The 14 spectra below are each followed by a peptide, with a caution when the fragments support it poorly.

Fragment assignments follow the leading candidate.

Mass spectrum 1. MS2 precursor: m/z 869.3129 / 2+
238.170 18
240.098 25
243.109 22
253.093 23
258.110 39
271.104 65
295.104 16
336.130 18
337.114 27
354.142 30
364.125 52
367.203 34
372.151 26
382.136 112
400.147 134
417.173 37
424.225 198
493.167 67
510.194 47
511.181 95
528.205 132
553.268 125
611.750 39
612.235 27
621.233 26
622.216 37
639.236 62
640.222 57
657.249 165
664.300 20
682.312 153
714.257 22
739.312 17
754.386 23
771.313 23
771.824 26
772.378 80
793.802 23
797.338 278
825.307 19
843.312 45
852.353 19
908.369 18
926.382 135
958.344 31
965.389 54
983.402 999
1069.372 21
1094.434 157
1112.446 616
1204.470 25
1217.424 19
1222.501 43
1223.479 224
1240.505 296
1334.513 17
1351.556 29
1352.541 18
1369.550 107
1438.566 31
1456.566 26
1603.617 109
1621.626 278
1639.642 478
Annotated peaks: y(9) (983.402); y(10) (1112.446); y(11) (1240.505); y(7) (797.338); y(11)-NH3 (1223.479); y(4) (424.225); b(7)-H3PO4 (657.249); y(10)-H2O (1094.434); y(6) (682.312); y(8) (926.382); b(5)-H3PO4 (400.147); b(6)-H3PO4 (528.205); y(5) (553.268); y(12) (1369.550); b(4)-H3PO4 (271.104); y(9)-H2O (965.389); b(9)-H3PO4 (843.312); y(11)-H2O (1222.501); internal EQ (258.110); y(11)-H2O^2 (611.750); y(3) (367.203); b(10)-H3PO4 (958.344); y(13)-H2O (1438.566); internal EQ-H2O (240.098); y(6)-H2O (664.300); y(8)-H2O (908.369)
Leading candidate: GS(ph)GSEQEGEDEEGGER(+6)
ID confidence: highly likely
Close rivals: GSGS(ph)EQEGEDEEGGER(+6) (less likely)
Positional isomers that this scan does not fully resolve.
Formula: C55[13C]6H95N20O37P
Intensity explained: 67%
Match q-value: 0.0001
Organism: Homo sapiens

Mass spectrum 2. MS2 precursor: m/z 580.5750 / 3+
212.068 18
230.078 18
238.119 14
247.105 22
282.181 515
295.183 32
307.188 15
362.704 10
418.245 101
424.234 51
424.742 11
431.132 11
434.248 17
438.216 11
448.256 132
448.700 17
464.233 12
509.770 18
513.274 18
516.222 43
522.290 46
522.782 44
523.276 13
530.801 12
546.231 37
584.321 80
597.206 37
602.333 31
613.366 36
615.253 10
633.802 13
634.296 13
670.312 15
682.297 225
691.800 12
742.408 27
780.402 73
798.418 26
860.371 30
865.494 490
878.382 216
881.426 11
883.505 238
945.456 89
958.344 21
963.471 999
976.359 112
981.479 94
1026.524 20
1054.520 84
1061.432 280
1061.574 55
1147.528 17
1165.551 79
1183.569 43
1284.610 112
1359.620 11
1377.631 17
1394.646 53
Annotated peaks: y(11)-H3PO4 (1284.610); y(9)-H3PO4 (1054.520); y(10)-H3PO4 (1183.569); y(5) (613.366); y(2) (295.183); y(6) (742.408); b(3) (230.078); b(3)-H2O (212.068); y(5)^2 (307.188); y(11)^2 (691.800); y(6)-H2O^2 (362.704)
Leading candidate: DGGQTES(ph)NEEGK(+4)ENR(+6)
ID confidence: more likely than not
Close rivals: DGGQT(ph)ESNEEGK(+4)ENR(+6) (less likely)
Positional isomers that this scan does not fully resolve.

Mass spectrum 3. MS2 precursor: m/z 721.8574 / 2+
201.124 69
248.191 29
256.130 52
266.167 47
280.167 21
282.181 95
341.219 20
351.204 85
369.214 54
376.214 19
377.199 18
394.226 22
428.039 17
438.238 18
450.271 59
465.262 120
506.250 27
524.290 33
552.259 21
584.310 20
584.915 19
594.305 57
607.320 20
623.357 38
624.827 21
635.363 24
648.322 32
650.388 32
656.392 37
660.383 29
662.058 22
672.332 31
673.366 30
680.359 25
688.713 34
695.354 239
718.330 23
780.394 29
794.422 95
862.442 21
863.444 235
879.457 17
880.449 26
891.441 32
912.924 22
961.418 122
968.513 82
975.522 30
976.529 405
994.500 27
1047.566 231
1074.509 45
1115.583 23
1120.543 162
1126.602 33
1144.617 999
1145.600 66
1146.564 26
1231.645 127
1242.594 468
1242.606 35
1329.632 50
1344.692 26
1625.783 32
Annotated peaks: y(11)-H3PO4 (1144.617); y(11) (1242.594); y(9)-H3PO4 (976.529); y(6) (695.354); y(8)-H3PO4 (863.444); y(10)-H3PO4 (1047.566); y(12)-H3PO4 (1231.645); y(8) (961.418); y(4) (465.262); internal PAL (282.181); y(7) (794.422); b(4)-H2O (351.204); b(2) (201.124); y(5) (594.305); b(4) (369.214); internal SPA (256.130); y(12) (1329.632); y(2) (266.167); y(9) (1074.509); y(10)-H3PO4^2 (524.290); b(7)-H3PO4 (650.388); y(3) (394.226); b(3)-H2O (280.167); a(4) (341.219); y(3)-H2O (376.214); y(3)-NH3 (377.199)
Leading candidate: ISPALS(ph)VTEAQDK(+4)
ID confidence: almost certain
Close rivals: none
Formula: C58H96[2H]4N15O25P
Intensity explained: 75%
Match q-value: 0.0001
Organism: Homo sapiens

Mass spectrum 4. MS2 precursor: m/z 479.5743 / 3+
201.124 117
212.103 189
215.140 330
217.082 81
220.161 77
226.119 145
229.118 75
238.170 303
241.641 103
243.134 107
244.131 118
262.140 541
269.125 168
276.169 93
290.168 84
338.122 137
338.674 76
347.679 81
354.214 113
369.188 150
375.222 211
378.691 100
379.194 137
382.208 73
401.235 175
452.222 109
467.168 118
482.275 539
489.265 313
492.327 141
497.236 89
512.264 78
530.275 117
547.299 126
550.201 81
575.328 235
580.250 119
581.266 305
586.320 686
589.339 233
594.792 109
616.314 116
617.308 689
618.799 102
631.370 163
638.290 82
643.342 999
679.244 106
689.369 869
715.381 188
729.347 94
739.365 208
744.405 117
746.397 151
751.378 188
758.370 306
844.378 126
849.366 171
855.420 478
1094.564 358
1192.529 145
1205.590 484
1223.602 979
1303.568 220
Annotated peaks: b(6) (689.369); y(5) (617.308); y(2) (238.170); b(5) (575.328); y(3) (401.235); y(7)-H2O (844.378); b(2) (201.124); y(4) (530.275); y(10)^2 (618.799); y(4)-H2O (512.264); y(2)-H2O (220.161)
Leading candidate: SIR(+6)PDNMSEYSK(+4)
ID confidence: almost certain
Close rivals: none
Formula: C53[13C]6H91[2H]4N17O22S
Intensity explained: 20%
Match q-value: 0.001

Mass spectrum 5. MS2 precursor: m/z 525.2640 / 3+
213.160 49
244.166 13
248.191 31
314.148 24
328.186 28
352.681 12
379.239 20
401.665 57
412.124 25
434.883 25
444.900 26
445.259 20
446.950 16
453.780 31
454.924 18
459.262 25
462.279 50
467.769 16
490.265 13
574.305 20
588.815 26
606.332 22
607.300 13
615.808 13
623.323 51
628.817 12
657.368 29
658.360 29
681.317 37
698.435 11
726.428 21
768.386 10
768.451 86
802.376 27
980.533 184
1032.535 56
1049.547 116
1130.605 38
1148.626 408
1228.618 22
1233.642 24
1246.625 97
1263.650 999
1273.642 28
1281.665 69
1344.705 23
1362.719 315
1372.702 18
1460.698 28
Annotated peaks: y(12)-H3PO4 (1263.650); y(11)-H3PO4 (1148.626); y(13)-H3PO4 (1362.719); y(9) (980.533); y(10)-H3PO4 (1049.547); y(7) (768.451); y(4) (462.279); b(2) (213.160); y(12)^2 (681.317); y(13) (1460.698); b(3) (328.186); y(6) (606.332)
Leading candidate: LVDVS(ph)PDR(+6)GSPPSR(+6)
ID confidence: almost certain
Close rivals: none
Formula: C50[13C]12H105N20O25P
Intensity explained: 70%
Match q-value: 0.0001
Organism: Homo sapiens

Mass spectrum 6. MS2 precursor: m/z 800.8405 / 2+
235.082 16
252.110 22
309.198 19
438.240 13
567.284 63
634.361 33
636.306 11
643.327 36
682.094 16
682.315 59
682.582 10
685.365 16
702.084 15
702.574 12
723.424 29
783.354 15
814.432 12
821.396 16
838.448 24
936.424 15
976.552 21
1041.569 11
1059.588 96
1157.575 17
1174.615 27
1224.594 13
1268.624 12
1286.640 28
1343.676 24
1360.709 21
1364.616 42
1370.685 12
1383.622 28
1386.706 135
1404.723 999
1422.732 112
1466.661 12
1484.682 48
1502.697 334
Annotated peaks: y(8)-H3PO4 (1059.588); y(4) (567.284); y(5) (682.315); y(9)-H3PO4 (1174.615); y(7) (976.552); y(8) (1157.575); b(6)-H3PO4 (821.396); b(7)-H3PO4 (936.424); y(3) (438.240); y(6) (814.432)
Leading candidate: FT(ph)DT(ph)R(+6)K(+4)DEQER(+6)
ID confidence: highly likely
Close rivals: none
Formula: C46[13C]12H91[2H]4N19O29P2
Intensity explained: 14%
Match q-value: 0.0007
Organism: Homo sapiens

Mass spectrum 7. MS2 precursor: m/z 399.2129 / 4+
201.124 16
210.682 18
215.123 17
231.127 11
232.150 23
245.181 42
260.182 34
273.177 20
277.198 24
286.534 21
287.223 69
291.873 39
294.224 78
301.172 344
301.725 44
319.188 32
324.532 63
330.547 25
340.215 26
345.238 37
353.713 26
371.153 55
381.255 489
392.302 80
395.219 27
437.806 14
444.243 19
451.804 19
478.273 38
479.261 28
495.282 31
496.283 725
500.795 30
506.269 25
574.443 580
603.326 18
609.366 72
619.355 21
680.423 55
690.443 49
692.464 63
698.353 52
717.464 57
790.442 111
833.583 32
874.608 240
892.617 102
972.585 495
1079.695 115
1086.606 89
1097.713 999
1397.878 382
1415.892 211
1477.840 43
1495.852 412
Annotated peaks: y(9) (1097.713); y(4) (496.283); y(3) (381.255); y(9)-H2O (1079.695); b(6)-H3PO4 (790.442); internal PR(+6)K(+4) (392.302); y(2) (294.224); y(5) (609.366); internal PR(+6)K(+4)PID (717.464); b(11)-H2O^2 (698.353); y(4)-H2O (478.273); internal PR(+6) (260.182); b(8)-H3PO4^2 (500.795); y(6)^2 (353.713); y(2)-NH3 (277.198); b(2)-H3PO4 (232.150); internal SL (201.124)
Leading candidate: S(ph)R(+6)S(ph)PR(+6)K(+4)PIDSLR(+6)
ID confidence: almost certain
Close rivals: none
Formula: C41[13C]18H104[2H]4N22O24P2
Intensity explained: 44%
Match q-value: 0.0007
Organism: Homo sapiens

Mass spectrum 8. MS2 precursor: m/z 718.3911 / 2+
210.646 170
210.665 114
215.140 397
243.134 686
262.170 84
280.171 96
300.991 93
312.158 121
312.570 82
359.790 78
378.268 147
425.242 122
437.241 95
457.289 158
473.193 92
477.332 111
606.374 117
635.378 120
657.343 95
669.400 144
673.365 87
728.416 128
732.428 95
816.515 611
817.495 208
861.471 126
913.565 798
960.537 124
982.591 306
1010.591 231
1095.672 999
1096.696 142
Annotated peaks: y(10)-H3PO4 (1095.672); y(8) (913.565); b(2) (243.134); y(7) (816.515); a(2) (215.140); y(9)-H3PO4 (982.591); y(8)^2 (457.289); y(3) (378.268); prec-H3PO4^2 (669.400); b(8)-H3PO4 (861.471); b(9)-H3PO4 (960.537); b(4)-H3PO4 (425.242); internal PPIEVV (635.378); y(5) (606.374); y(4) (477.332); b(7)-H3PO4 (732.428); internal PPIE (437.241); y(2)-NH3 (262.170)
Leading candidate: IELS(ph)PPIEVVQK(+4)
ID confidence: almost certain
Close rivals: none
Formula: C62H103[2H]4N14O22P
Intensity explained: 75%
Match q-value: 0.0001
Organism: Homo sapiens

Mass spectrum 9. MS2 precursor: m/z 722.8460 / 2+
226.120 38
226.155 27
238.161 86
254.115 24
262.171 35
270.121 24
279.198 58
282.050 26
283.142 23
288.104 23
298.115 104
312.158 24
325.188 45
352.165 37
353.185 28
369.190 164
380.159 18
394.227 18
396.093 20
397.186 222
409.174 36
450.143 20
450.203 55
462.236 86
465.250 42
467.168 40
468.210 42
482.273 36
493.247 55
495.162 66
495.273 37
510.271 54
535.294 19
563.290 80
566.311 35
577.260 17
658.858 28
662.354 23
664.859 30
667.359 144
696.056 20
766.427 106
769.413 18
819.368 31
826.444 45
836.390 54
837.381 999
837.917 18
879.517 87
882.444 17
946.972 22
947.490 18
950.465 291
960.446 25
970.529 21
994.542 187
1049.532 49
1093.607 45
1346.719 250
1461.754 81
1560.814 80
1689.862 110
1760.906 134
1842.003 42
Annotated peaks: y(9) (994.542); y(6) (667.359); y(7) (766.427); y(8) (879.517); y(2) (279.198); y(10) (1093.607); b(5)-H3PO4 (468.210); y(4) (495.273); y(2)-NH3 (262.171); y(5) (566.311); b(4)-H3PO4 (353.185); b(3)-H3PO4 (254.115); y(3) (394.227)
Leading candidate: SS(ph)PVDLVTATDQK(+4)
ID confidence: more likely than not
Close rivals: S(ph)SPVDLVTATDQK(+4) (less likely)
Positional isomers that this scan does not fully resolve.
Organism: Homo sapiens

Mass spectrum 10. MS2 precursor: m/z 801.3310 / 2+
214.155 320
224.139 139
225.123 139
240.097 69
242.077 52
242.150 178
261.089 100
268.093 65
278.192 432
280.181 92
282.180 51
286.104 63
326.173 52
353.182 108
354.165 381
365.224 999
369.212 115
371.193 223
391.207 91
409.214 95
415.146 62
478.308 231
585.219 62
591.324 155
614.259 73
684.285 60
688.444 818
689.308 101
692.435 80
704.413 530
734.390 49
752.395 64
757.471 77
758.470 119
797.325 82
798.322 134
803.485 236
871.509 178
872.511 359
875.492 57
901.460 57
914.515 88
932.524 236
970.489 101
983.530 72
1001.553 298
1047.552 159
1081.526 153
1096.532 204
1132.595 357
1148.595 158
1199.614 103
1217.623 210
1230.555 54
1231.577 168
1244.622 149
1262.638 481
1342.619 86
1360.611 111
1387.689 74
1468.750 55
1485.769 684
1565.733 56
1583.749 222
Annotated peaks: y(6)-H3PO4 (704.413); y(7)-H3PO4 (803.485); y(8)-H3PO4 (932.524); y(9)-H3PO4 (1047.552); y(10)-H3PO4 (1148.595); y(5)-H3PO4 (591.324); y(5) (689.308); y(2) (280.181); y(3)-H2O (391.207); y(7) (901.460)
Leading candidate: T(ph)SSTDEVLS(ph)LEEK(+4)
ID confidence: about even
Close rivals: TS(ph)STDEVLS(ph)LEEK(+4) (less likely); TSS(ph)TDEVLS(ph)LEEK(+4) (less likely)
Positional isomers that this scan does not fully resolve.
Organism: Homo sapiens

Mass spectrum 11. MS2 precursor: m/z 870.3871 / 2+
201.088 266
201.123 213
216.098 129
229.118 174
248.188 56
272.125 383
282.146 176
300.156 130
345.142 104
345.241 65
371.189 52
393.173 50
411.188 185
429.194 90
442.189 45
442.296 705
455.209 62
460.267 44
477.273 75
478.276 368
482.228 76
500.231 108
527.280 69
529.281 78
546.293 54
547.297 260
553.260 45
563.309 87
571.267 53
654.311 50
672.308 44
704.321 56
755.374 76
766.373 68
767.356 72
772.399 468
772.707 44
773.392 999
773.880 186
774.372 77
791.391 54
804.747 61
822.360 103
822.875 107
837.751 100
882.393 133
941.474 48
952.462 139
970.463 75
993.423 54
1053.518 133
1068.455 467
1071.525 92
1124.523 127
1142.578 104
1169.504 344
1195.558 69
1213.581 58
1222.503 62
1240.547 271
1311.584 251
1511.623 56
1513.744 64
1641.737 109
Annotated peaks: y(4) (442.296); y(10) (1068.455); internal AEA (272.125); y(11) (1169.504); y(12) (1240.547); internal AE (201.088); y(13) (1311.584); a(2) (201.123); b(4)-H2O (411.188); b(3)-H2O (282.146); b(2) (229.118); y(8) (882.393); b(3) (300.156); b(5) (500.231); y(12)-H3PO4 (1142.578); y(11)-H3PO4 (1071.525); b(4) (429.194); b(5)-H2O (482.228); y(10)-H3PO4 (970.463); y(7) (767.356); y(3) (345.241); y(13)-H3PO4 (1213.581); y(2) (248.188); y(9)-H2O (993.423); b(6) (571.267); internal VAEA (371.189); b(7)-H2O (654.311); b(6)-H2O (553.260); b(7) (672.308)
Leading candidate: EVAEAATGEDASS(ph)PPPK(+4)
ID confidence: more likely than not
Close rivals: EVAEAATGEDAS(ph)SPPPK(+4) (less likely)
Positional isomers that this scan does not fully resolve.
Organism: Homo sapiens

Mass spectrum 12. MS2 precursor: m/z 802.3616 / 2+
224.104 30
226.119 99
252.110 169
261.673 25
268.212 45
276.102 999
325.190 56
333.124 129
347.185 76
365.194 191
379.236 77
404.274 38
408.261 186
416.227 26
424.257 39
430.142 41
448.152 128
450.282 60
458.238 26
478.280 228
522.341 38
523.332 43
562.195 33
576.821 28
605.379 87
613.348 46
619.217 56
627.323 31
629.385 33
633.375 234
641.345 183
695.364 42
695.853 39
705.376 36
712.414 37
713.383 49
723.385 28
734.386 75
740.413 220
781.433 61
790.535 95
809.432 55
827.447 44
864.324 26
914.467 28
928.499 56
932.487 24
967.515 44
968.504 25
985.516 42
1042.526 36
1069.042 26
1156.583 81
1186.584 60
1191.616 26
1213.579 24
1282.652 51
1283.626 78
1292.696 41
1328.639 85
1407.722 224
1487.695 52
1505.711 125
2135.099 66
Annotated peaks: nothing assigned
Leading candidate: unknown

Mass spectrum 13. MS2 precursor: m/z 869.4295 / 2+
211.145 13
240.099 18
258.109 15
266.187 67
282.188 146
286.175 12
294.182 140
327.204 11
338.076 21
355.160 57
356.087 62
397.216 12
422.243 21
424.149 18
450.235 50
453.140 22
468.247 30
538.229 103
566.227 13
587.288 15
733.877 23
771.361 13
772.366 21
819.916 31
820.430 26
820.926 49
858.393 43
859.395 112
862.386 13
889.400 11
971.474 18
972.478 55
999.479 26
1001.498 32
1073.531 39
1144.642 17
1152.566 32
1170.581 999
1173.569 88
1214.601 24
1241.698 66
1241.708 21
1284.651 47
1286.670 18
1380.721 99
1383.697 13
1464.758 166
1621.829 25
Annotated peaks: y(12) (1241.698); prec-H3PO4^2 isotope (820.926); prec-H3PO4^2 (820.430); y(11) (1144.642)
Leading candidate: T(ph)LSDPPSPLPHGPPNK(+4)
ID confidence: less likely
Close rivals: TLS(ph)DPPSPLPHGPPNK(+4) (less likely)
Positional isomers that this scan does not fully resolve.

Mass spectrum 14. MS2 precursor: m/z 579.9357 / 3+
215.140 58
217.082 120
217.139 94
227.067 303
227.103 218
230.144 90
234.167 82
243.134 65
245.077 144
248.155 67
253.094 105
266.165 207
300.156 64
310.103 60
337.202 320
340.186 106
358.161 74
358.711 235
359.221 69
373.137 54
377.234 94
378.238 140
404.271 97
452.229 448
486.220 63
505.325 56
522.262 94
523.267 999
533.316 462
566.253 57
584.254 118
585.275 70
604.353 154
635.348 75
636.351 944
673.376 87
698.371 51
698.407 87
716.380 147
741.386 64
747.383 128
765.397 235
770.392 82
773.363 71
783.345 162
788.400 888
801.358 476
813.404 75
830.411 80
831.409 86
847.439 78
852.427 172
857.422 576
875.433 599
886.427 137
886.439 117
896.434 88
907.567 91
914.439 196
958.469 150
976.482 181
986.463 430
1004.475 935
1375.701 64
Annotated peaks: y(5) (523.267); y(6) (636.351); b(10)-H3PO4 (1004.475); b(8)-H3PO4 (788.400); b(9)-H3PO4 (875.433); b(5) (533.316); y(4) (452.229); y(3) (337.202); y(7) (765.397); y(2) (266.165); y(8) (852.427); b(6) (604.353); y(7)-H2O (747.383); internal SE (217.082); b(4) (404.271); b(2)-NH3 (217.139); b(7)-H3PO4 (673.376); b(2) (234.167); y(2)-H2O (248.155); internal EL (243.134); internal LGE (300.156); internal EL-CO (215.140); internal ADAD (373.137)
Leading candidate: AR(+6)LGEAS(ph)DSELADADK(+4)
ID confidence: almost certain
Close rivals: none
Formula: C60[13C]6H107[2H]4N20O32P
Intensity explained: 56%
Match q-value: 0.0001
Organism: Homo sapiens

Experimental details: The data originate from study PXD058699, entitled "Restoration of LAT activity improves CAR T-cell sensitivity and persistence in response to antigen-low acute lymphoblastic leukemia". The sample under study is from Homo sapiens. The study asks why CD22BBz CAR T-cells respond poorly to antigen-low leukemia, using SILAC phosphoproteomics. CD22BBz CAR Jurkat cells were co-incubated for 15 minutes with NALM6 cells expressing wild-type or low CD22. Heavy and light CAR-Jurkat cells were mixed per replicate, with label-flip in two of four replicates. Digestion enzyme: trypsin. Acquisition instrument: Q Exactive HF-X. Multiply charged fragments may be listed at their singly charged m/z, since the data were charge-deconvoluted.